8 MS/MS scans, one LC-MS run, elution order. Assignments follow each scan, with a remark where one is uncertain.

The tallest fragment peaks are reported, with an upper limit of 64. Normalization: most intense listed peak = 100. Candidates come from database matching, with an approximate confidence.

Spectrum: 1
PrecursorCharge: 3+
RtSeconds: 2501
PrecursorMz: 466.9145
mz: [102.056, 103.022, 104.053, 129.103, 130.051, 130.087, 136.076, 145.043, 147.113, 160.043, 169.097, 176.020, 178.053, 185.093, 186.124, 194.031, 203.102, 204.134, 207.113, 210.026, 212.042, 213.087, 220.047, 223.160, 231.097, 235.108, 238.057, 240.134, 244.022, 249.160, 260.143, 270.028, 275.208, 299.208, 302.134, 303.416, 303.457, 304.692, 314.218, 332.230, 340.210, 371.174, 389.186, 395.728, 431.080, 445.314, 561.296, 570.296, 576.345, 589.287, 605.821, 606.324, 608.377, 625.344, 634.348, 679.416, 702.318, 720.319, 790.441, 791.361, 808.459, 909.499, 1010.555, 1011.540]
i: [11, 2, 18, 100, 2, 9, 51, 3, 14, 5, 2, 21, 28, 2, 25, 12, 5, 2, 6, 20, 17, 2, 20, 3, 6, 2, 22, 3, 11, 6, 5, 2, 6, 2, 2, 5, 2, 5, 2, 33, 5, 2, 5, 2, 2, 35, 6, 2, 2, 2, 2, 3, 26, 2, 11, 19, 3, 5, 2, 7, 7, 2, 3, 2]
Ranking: {"MKETTEAYLGKK": "likely"}
Peak identities:
y1-H2O: 129.103
imm Y: 136.076
y4: 445.314
y3: 332.230
y5: 608.377
internal GK: 186.124
y6: 679.416
imm M: 104.053
y1: 147.113
imm E: 102.056
y11^2+: 634.348
y1-NH3: 130.087
y7: 808.459
b7: 791.361
y10-H2O^2+: 561.296
internal AY-CO: 207.113
internal ET: 231.097
y2: 275.208
y5^2+: 304.692
b3: 389.186
b6: 720.319
b2: 260.143
y6^2+: 340.210
internal TT: 203.102
y4^2+: 223.160
y9: 1010.555
b6-H2O: 702.318
internal TT-H2O: 185.093
y8: 909.499
y7-H2O^2+: 395.728
y10^2+: 570.296
y3-H2O: 314.218
y7-H2O: 790.441
internal ET-H2O: 213.087
internal LGK: 299.208
b3-H2O: 371.174
internal AY: 235.108
y11-H2O^2+: 625.344
internal TEA: 302.134

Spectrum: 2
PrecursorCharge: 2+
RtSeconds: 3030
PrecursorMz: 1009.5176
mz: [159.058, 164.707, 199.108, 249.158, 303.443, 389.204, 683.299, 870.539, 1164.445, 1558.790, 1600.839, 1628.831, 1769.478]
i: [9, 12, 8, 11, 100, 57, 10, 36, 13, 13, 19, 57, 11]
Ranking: {"DRLKEEAAATTSAAAAAPTTA at M+1": "toss-up"}
Peak identities:
b17: 1628.831
y4: 389.204
a17: 1600.839

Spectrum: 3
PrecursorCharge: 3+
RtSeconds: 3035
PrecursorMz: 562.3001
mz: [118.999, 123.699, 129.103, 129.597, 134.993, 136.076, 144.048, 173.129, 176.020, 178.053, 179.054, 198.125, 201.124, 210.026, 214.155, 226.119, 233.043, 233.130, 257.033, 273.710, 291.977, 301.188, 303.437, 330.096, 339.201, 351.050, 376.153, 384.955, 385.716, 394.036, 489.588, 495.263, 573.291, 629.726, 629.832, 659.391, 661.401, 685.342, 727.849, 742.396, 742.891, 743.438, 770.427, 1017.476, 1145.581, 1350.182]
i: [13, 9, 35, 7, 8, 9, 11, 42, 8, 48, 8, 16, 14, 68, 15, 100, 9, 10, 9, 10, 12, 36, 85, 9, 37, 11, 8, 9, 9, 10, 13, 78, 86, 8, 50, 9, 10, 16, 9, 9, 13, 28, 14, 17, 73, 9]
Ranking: {"LSPQLPYDANRQPGK at M+1": "very likely"}
Modified residues: none
Peak identities:
y10^2+: 573.291
y13^3+: 495.263
y10: 1145.581
y11^2+: 629.832
a2: 173.129
internal PQL: 339.201
y3: 301.188
y1-H2O: 129.103
y12-NH3^2+: 685.342
y7: 770.427
b2: 201.124
y13^2+ iso1: 742.891
y13^2+: 742.396
imm Y: 136.076
y7^2+: 385.716
internal PYD: 376.153

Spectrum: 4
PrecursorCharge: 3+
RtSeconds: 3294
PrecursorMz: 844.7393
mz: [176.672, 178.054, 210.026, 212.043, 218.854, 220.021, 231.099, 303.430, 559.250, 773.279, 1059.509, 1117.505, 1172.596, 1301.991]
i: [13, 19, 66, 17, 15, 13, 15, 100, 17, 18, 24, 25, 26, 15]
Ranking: {"TEVQHYSGTNIELGTAC[Carbamidomethyl]GKYFR at M+1": "toss-up"}
Peak identities:
y10: 1172.596
b10: 1117.505
y9: 1059.509
b10^2+: 559.250
b2: 231.099

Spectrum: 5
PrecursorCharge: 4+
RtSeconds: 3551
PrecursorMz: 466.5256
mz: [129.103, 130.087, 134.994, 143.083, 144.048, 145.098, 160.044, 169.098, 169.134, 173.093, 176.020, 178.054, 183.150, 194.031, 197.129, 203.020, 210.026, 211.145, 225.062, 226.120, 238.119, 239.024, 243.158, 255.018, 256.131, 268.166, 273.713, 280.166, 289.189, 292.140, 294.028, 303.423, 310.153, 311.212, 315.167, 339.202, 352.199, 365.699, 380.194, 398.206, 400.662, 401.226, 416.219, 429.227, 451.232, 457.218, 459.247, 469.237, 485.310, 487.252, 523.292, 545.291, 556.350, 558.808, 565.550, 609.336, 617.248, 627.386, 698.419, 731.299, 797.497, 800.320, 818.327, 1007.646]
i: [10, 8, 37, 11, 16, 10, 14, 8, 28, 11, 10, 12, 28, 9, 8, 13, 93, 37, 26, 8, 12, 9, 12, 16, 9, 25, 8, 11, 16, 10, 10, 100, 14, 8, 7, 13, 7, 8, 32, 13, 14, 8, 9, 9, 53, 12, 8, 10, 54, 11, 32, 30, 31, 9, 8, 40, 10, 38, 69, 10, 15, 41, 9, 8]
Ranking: {"ATTAAAPVTAPLVAAAPVAAK at M+1": "very likely"}
Modified residues: none
Peak identities:
y8: 698.419
y5: 485.310
y7: 627.386
y6: 556.350
internal APV: 268.166
y3: 289.189
y9: 797.497
internal AAPV: 339.202
b5-H2O: 398.206
y5^2+: 243.158
b6: 487.252
b2: 173.093
y1-H2O: 129.103
y3^2+: 145.098
b6-H2O: 469.237
b3-H2O: 256.131
b5: 416.219
y11: 1007.646
y1-NH3: 130.087
internal TAAA: 315.167

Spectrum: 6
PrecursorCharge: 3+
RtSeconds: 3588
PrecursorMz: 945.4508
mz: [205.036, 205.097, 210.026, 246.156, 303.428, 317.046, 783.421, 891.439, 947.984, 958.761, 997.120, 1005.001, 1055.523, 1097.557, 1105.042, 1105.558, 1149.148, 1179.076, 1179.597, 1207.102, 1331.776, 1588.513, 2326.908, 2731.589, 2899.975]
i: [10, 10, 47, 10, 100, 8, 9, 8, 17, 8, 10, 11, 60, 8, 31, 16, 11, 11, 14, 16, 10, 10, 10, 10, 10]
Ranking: {"FGTN[Deamidated]GFVTDLNYQQRPASSLSSSEAR at M+1": "toss-up"}
Peak identities:
y19^2+: 1055.523
y20^2+: 1105.042
y22^2+: 1207.102
y18^2+: 1005.001
b2: 205.097
y2: 246.156

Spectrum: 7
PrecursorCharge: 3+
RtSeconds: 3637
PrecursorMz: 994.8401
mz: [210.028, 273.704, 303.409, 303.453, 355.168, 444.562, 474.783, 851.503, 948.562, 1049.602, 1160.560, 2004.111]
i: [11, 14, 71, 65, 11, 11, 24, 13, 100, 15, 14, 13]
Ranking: {"SNSALSEEQLTPDASTAASATPPVALPAQR at M+2": "toss-up"}
Peak identities:
y9: 948.562
y9^2+: 474.783
y10: 1049.602
b11: 1160.560
y8: 851.503

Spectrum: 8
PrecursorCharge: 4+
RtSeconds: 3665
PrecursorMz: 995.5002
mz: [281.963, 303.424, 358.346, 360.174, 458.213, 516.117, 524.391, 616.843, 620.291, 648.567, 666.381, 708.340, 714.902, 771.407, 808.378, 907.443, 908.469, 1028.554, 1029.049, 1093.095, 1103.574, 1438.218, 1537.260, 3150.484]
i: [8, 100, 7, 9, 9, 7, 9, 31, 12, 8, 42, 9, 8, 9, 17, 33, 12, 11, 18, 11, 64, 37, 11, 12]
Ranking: {"RRHAQLLLEDVPEEQLQQQMESSEPVVTSQTDTR at M+1": "very likely"}
Modified residues: none
Peak identities:
y10: 1103.574
b11^2+: 666.381
b24^2+: 1438.218
y8: 907.443
b10^2+: 616.843
b17^2+ iso1: 1029.049
y7: 808.378
y5: 620.291
b17^2+: 1028.554
b19^3+: 771.407
b12^2+: 714.902

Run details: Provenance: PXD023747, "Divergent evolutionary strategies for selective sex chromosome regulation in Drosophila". The sample under study is from Drosophila virilis. FLAG pull-down; on-bead trypsin digestion, reduction, alkylation, desalting; Ultimate 3000 nanoLC, 15 cm ReproSil C18-AQ column, 50-min acetonitrile gradient; Q Exactive HF, data-dependent top-10 acquisition, label-free. Digestion: trypsin. The fragmentation method was HCD, and the measurements were made on Q Exactive HF.